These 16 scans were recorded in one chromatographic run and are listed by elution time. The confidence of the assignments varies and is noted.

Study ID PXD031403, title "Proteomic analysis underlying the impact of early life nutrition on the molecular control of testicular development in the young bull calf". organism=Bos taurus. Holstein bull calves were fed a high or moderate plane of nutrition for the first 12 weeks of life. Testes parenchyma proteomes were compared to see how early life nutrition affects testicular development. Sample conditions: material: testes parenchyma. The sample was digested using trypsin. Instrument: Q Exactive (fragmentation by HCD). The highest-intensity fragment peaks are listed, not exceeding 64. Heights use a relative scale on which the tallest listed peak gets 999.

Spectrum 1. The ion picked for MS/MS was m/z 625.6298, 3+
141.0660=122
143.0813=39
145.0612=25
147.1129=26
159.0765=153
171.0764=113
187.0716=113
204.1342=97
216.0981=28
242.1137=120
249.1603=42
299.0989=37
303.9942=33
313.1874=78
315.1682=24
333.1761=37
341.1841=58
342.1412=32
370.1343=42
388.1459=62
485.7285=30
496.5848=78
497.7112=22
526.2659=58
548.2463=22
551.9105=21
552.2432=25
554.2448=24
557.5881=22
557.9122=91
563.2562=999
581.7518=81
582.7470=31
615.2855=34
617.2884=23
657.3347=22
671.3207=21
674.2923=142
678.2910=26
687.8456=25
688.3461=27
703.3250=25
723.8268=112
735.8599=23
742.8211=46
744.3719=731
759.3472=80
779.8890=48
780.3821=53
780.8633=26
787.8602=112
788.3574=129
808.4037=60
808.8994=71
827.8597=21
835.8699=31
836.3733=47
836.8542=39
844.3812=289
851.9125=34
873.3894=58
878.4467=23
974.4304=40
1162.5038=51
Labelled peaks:
y10 878.4467
y15++ 687.8456
y16++ 744.3719
y17++ 779.8890
y18++ 808.4037
y19++ 851.9125
b5 388.1459
y16-NH3++ 735.8599
b4-H2O 299.0989
b5-H2O 370.1343
a2 145.0612
internal SGA 216.0981
internal GAP(ox) 242.1137
y15++ iso1 688.3461
y18++ iso1 808.8994
Proposed sequence: GDSGAP(ox)GERGPP(ox)GAGGPPGPR
Estimated probability: 0.20
Competing matches: GDSGAP(ox)GERGPPGAGGPP(ox)GPR, probability 0.20; anything else, probability 0.60

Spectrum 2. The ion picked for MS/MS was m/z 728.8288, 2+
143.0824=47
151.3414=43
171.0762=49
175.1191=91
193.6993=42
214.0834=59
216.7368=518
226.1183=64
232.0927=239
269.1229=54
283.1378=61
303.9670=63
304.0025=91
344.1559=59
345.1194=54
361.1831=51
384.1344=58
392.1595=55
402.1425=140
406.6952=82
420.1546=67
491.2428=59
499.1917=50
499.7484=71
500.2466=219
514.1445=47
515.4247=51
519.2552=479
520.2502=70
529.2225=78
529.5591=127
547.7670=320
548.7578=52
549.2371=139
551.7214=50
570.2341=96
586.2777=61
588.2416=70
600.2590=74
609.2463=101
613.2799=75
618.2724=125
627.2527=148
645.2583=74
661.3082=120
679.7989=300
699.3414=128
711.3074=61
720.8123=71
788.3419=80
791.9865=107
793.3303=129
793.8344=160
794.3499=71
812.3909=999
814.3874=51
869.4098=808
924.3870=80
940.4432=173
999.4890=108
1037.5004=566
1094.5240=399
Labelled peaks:
y1 175.1191
y3 361.1831
y7 699.3414
y8 812.3909
y8++ 406.6952
y9 869.4098
y10 940.4432
y11 1037.5004
y11++ 519.2552
y12 1094.5240
y12++ 547.7670
y13++ 613.2799
b3 232.0927
b5 420.1546
b7 588.2416
b8 645.2583
y3-NH3 344.1559
b3-H2O 214.0834
b4-H2O 345.1194
b5-H2O 402.1425
b6-H2O 499.1917
b7-H2O 570.2341
b8-H2O 627.2527
a5 392.1595
internal GP(ox)-CO 143.0824
internal GP(ox) 171.0762
internal GPA 226.1183
internal GPAG 283.1378
Proposed sequence: SGSMGPAGP(ox)P(ox)GPAGER
Estimated probability: 0.70
Competing matches: anything else, probability 0.30

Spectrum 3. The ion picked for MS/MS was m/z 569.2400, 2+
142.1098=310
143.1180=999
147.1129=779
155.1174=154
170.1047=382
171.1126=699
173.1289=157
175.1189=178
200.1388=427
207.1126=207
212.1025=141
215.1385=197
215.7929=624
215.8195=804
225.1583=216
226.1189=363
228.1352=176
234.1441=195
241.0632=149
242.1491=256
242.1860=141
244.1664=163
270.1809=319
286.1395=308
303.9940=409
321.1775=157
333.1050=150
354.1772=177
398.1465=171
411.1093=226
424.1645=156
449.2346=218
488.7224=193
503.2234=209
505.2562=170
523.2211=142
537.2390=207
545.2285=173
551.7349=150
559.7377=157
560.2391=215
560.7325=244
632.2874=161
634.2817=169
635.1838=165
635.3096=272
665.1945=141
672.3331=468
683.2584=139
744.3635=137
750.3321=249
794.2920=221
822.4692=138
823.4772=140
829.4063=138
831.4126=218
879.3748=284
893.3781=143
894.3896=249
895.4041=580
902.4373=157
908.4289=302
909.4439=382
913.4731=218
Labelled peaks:
y1 147.1129
y2 234.1441
y3 321.1775
y5 449.2346
y6 635.3096
y7 750.3321
y8 879.3748
y9++ 488.7224
precursor-H2O++ 559.7377
precursor-H2O++ iso1 560.2391
Proposed sequence: C(cam)PEDWGASSK via the M+1 peak
Estimated probability: 0.90
Bonds covered: 8 of 9; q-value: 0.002; Protein match: Mannose receptor C-type 1 (MRC1, A0ABI0P281); Species: Bos taurus

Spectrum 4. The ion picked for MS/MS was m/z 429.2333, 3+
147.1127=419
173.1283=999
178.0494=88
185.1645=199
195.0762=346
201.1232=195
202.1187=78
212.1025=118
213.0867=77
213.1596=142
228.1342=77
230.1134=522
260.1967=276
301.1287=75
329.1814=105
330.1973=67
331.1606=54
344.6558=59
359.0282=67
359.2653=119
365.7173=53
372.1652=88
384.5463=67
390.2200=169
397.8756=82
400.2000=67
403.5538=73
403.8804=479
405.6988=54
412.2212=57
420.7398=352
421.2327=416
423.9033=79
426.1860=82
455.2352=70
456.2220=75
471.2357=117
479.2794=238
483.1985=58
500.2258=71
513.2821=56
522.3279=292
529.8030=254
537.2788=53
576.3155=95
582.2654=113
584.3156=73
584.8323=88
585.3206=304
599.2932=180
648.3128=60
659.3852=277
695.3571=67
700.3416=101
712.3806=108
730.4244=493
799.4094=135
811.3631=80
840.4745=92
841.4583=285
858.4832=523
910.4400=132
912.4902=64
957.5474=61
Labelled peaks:
y1 147.1127
y2 260.1967
y8 957.5474
y8++ 479.2794
y10+++ 390.2200
b2 213.0867
b8++ 455.2352
y10-NH3++ 576.3155
b2-H2O 195.0762
Proposed sequence: DPNIRNAQDLK via the M+2 peak
Estimated probability: 0.85
Competing matches: anything else, probability 0.15
Bonds covered: 6 of 10; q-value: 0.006; Protein match: Collagen alpha-1(VI) chain (COL6A1, E1BI98); Species: Bos taurus

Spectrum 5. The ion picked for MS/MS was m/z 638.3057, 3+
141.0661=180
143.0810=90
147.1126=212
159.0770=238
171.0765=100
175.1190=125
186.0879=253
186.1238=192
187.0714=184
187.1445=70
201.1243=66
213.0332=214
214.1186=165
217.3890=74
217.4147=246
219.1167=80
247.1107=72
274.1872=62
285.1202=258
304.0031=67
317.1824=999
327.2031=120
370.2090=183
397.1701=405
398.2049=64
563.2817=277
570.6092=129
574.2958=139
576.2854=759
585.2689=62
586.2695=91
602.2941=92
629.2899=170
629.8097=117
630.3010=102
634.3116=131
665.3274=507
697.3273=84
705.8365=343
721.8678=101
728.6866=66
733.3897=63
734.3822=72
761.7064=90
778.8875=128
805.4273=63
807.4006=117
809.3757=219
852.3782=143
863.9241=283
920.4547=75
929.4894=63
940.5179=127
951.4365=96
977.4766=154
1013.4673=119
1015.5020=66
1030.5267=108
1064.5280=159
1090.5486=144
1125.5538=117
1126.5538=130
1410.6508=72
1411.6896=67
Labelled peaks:
y1 147.1126
y3 317.1824
y12 1125.5538
y12++ 563.2817
y14++ 665.3274
y15++ 721.8678
y16++ 778.8875
y17++ 807.4006
y18++ 863.9241
y18+++ 576.2854
b2 187.0714
y2-H2O 186.1238
a2 159.0770
internal P(ox)GN 285.1202
internal KGPS 370.2090
internal P(ox)GNI 398.2049
internal P(ox)GNIGF 602.2941
y12 iso1 1126.5538
Proposed sequence: GEP(ox)GNIGFP(ox)GPKGPSGDP(ox)GK
Estimated probability: 0.35
Competing matches: anything else, probability 0.65

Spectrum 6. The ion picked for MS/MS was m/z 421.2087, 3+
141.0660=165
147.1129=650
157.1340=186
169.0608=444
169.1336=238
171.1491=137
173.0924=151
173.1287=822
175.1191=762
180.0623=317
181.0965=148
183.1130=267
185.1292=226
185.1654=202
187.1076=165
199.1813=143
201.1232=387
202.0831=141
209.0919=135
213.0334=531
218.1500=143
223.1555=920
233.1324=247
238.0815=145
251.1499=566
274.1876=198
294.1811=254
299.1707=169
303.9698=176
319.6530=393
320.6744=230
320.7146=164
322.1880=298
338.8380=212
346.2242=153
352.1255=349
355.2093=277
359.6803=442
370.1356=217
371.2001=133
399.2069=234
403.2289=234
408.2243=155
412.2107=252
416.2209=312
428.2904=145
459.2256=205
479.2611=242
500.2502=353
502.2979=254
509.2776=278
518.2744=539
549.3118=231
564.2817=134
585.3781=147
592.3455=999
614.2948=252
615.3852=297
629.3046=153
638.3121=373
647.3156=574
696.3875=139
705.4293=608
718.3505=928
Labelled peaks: no ion series assigned
Proposed sequence: no reliable match

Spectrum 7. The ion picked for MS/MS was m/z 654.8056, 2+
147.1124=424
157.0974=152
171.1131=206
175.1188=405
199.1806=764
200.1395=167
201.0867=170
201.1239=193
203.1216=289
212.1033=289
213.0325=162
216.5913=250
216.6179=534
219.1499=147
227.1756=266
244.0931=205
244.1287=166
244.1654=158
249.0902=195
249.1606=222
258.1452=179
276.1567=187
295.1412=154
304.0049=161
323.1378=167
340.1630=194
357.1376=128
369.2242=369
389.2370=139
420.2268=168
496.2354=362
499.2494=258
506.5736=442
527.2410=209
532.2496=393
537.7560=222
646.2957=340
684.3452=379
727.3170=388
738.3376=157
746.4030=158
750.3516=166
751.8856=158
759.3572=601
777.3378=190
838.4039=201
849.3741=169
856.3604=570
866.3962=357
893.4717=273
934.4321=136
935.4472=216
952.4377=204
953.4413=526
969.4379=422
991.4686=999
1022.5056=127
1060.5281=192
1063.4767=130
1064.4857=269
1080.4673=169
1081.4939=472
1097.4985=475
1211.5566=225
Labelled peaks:
y1 175.1188
y6 727.3170
y7 856.3604
y8 969.4379
y10 1097.4985
y11 1211.5566
b2 212.1033
b4 340.1630
y8-NH3 952.4377
y10-NH3 1080.4673
b4-NH3 323.1378
precursor-NH3++ 646.2957
Proposed sequence: PNGALESC(cam)SFAR
Estimated probability: 0.99
Bonds covered: 6 of 11; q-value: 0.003; Protein match: Ran GTPase-activating protein 1 (RANGAP1, A0A3Q1NF03); Species: Bos taurus

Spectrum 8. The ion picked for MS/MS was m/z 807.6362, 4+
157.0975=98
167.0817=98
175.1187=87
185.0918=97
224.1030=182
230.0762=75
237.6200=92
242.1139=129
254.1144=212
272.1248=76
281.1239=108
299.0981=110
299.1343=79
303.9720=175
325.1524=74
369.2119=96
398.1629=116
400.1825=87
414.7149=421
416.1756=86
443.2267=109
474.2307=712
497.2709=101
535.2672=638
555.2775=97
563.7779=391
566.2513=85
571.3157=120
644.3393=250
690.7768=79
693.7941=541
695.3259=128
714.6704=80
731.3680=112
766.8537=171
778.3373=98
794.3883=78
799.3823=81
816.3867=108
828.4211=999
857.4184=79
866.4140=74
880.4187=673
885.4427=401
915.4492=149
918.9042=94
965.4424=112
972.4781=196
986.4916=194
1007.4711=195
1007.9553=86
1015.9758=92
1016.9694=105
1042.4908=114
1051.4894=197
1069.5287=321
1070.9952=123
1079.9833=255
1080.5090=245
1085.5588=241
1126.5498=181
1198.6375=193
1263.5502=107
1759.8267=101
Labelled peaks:
y1 175.1187
y4 474.2307
y4++ 237.6200
y6 644.3393
y7 731.3680
y8 828.4211
y8++ 414.7149
y9 885.4427
y9++ 443.2267
y10 972.4781
y11 1069.5287
y11++ 535.2672
y12 1126.5498
y12++ 563.7779
b3 242.1139
b4 299.1343
b7 566.2513
b9 778.3373
b14 1263.5502
b17++ 766.8537
b18++ 816.3867
b20 1759.8267
b20++ 880.4187
b22++ 965.4424
b23++ 1015.9758
b24++ 1051.4894
b3-H2O 224.1030
b4-H2O 281.1239
b24-H2O++ 1042.4908
b25-H2O++ 1070.9952
internal GV 157.0975
internal PS-H2O 167.0817
internal PS 185.0918
internal P(ox)GT-H2O 254.1144
internal P(ox)GT 272.1248
internal GPP(ox)G 325.1524
internal P(ox)GVV 369.2119
internal P(ox)GTAG 400.1825
internal P(ox)GVVGA 497.2709
Proposed sequence: GPSGPP(ox)GPDGNKGEP(ox)GVVGAP(ox)GTAGPSGPSGLP(ox)GER
Estimated probability: 0.70
Competing matches: anything else, probability 0.30

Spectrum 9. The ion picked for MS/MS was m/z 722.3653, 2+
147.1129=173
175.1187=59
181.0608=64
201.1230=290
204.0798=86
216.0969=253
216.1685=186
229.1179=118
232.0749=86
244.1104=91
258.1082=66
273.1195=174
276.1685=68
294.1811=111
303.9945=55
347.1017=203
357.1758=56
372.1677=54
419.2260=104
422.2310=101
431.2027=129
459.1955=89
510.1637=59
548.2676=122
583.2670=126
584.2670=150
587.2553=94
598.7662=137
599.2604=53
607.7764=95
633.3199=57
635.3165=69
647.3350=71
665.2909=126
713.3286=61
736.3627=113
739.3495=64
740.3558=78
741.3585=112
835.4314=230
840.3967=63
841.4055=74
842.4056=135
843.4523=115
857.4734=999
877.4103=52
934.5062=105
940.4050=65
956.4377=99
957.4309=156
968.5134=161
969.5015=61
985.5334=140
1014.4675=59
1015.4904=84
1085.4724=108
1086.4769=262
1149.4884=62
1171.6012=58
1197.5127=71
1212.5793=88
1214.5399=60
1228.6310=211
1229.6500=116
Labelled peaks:
y1 147.1129
y5 419.2260
y6 548.2676
y7 647.3350
y9 857.4734
y10 985.5334
y11 1171.6012
y12 1228.6310
b2 216.0969
b3 273.1195
b4 459.1955
b5 587.2553
y10-NH3 968.5134
a4 431.2027
internal EGA 258.1082
internal VEGA 357.1758
internal QGW 372.1677
Proposed sequence: SQGWQPLVEGAGSK
Estimated probability: 0.75
Competing matches: anything else, probability 0.25

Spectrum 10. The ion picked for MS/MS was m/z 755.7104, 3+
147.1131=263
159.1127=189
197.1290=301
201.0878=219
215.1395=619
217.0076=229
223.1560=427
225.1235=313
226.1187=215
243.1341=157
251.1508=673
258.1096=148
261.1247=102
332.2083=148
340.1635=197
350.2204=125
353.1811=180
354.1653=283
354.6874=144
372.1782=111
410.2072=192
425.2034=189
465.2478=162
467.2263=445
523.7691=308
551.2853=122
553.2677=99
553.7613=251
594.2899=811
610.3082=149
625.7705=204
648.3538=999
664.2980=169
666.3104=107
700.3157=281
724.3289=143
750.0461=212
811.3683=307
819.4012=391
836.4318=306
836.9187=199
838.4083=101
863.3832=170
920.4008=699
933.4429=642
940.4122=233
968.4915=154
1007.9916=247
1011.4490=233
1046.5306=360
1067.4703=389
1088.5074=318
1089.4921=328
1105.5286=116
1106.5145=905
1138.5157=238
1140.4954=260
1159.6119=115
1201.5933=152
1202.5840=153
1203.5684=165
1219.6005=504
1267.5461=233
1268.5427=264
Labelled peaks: no ion series assigned
Proposed sequence: no peptide assigned

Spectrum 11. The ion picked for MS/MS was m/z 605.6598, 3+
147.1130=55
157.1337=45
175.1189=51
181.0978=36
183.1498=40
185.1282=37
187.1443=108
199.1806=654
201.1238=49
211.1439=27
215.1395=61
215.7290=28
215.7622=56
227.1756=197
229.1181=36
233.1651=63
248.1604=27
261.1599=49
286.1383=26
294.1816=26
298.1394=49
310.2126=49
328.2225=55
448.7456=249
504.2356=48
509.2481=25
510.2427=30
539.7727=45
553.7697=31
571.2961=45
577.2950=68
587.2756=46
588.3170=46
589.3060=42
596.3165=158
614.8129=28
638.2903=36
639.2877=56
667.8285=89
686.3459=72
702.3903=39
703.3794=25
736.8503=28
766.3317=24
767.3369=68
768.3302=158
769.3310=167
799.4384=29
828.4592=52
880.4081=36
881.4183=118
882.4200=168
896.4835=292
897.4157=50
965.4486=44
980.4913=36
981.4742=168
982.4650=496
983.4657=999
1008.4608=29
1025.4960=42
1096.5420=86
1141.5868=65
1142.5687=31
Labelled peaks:
y1 175.1189
y6 828.4592
y9 1141.5868
y9++ 571.2961
y10++ 614.8129
b2 261.1599
a2 233.1651
Proposed sequence: IFVGGLSPDTPEEK(cam)IR
Estimated probability: 0.35
Competing matches: anything else, probability 0.65

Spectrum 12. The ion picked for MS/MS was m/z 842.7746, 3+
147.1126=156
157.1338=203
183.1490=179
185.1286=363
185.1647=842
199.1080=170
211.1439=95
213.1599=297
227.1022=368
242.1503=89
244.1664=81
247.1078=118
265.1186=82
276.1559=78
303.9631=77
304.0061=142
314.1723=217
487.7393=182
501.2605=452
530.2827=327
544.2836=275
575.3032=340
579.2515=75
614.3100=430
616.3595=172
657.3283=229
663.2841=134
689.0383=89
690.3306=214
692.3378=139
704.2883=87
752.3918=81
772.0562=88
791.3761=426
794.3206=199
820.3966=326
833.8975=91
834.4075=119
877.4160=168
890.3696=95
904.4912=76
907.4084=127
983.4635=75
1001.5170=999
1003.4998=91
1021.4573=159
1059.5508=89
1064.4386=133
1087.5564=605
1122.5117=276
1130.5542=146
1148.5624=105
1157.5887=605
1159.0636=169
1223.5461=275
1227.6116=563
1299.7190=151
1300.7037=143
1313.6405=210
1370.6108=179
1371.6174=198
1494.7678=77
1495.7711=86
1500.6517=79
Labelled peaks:
y1 147.1126
y2 276.1559
y5 575.3032
y6 690.3306
y7 791.3761
y9 1001.5170
y9++ 501.2605
y10 1130.5542
y11 1227.6116
y11++ 614.3100
y14 1494.7678
y21++ 1157.5887
y21+++ 772.0562
b2 213.1599
b8 904.4912
a2 185.1647
internal IP-CO 183.1490
internal PE-CO 199.1080
internal IP 211.1439
internal PE 227.1022
internal LQ 242.1503
internal PSQEH 579.2515
internal PSQEHL 692.3378
y14 iso1 1495.7711
Proposed sequence: VIPSQEHLQGPLPEPITN(deam)GEIEK
Estimated probability: 0.99
Bonds covered: 11 of 22; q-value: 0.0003; Protein match: Na(+)/H(+) exchange regulatory cofactor NHE-RF1 (NHERF1, Q3SZK8); Species: Bos taurus

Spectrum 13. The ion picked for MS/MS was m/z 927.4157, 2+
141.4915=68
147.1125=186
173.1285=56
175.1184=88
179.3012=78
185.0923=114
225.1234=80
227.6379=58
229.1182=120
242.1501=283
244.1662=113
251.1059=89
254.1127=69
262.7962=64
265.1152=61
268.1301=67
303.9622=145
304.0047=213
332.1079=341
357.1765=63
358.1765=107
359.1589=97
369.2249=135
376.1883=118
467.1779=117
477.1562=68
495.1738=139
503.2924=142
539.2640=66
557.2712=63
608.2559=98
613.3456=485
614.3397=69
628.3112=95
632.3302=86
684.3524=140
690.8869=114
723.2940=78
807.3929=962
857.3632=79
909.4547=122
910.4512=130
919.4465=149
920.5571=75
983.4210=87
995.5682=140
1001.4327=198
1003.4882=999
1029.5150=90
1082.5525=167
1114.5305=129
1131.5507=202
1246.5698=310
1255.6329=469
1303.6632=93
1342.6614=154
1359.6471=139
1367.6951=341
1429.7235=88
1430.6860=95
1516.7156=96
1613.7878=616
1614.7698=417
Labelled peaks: no ion series assigned
Proposed sequence: unidentified

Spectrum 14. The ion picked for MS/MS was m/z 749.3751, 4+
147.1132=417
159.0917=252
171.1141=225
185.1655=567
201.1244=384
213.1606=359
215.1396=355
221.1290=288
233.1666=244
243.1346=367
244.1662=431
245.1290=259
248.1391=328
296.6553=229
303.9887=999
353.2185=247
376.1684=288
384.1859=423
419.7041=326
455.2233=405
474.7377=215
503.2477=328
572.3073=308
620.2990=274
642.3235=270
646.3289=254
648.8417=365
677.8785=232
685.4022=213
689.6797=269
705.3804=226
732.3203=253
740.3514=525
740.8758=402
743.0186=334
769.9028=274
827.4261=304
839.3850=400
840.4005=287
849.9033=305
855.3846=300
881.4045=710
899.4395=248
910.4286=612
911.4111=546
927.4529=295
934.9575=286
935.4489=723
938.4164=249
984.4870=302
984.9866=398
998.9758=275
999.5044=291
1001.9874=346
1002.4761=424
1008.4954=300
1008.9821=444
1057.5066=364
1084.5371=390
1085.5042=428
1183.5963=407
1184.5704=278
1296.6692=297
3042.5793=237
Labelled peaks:
y1 147.1132
y9 1084.5371
y10 1183.5963
y11 1296.6692
y11++ 648.8417
y12++ 705.3804
y13++ 769.9028
y17++ 984.4870
y18+++ 689.6797
b9 927.4529
b6-H2O 620.2990
b7-H2O++ 384.1859
b8-NH3 839.3850
b8-H2O++ 419.7041
b9-NH3 910.4286
b9-H2O++ 455.2233
b10-H2O 1008.4954
b16-H2O++ 840.4005
a2 248.1391
y17++ iso1 984.9866
Proposed sequence: QFAGPHFAAVNSNNEIIVTDFHNHSVK via the M+1 peak
Estimated probability: 0.70
Competing matches: QFAGPHFAAVNSNN(deam)EIIVTDFHNHSVK, probability 0.15; anything else, probability 0.15
Protein match: Tripartite motif-containing protein 2 (TRIM2, A4IF63); Species: Bos taurus

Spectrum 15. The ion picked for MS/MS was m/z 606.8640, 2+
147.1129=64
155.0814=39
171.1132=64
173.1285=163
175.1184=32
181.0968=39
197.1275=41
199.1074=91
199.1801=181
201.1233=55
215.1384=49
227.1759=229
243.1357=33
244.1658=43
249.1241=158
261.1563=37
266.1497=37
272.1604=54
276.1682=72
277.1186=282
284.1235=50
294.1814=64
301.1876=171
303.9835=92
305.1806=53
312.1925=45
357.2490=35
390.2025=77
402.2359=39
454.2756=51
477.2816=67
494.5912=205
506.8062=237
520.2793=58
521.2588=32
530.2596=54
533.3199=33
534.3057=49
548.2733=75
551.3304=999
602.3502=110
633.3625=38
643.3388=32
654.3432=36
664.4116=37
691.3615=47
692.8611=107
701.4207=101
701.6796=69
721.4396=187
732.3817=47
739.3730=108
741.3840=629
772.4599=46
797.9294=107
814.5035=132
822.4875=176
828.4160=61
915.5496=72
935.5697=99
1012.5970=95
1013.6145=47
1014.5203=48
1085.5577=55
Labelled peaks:
y1 147.1129
y3 301.1876
y4 402.2359
y6 602.3502
y7 701.4207
y8 814.5035
y9 915.5496
y10 1012.5970
y10++ 506.8062
b2 201.1233
a2 173.1285
Proposed sequence: SIPTIVSITPGK
Estimated probability: 0.99
Bonds covered: 8 of 11; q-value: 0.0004; Protein match: A-kinase anchoring protein 12 (AKAP12, A0A3Q1MSB2); Species: Bos taurus; Cleavage: one end was not made by the enzyme

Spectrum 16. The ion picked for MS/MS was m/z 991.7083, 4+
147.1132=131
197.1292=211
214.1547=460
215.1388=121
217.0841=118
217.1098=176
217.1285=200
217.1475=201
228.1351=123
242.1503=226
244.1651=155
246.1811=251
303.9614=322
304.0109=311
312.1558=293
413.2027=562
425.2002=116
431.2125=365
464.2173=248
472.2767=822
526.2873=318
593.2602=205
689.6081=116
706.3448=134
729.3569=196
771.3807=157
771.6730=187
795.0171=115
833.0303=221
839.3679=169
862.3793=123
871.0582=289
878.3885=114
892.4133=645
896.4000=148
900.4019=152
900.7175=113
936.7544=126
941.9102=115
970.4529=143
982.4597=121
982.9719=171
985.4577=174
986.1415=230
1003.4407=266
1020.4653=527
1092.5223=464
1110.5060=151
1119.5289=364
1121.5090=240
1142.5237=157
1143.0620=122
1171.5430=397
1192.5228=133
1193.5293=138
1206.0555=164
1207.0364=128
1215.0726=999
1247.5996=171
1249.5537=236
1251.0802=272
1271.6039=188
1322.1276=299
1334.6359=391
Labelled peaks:
y1 147.1132
y4 464.2173
y5 593.2602
y6 706.3448
y8 892.4133
y9 1020.4653
y10 1119.5289
y11 1247.5996
y12 1334.6359
b2 242.1503
y9-NH3 1003.4407
b6-NH3 729.3569
b21-NH3++ 1192.5228
b22-NH3++ 1249.5537
a2 214.1547
Proposed sequence: QILNNYPAEFSHEHM(ox)STDQAANLSQVQGEIEGMEK via the M+2 peak
Estimated probability: 0.60
Competing matches: QILNNYP(ox)AEFSHEHMSTDQAANLSQVQGEIEGMEK via the M+2 peak, probability 0.25; anything else, probability 0.15
Protein match: Nesprin-2 (SYNE2, F1MF78); Species: Bos taurus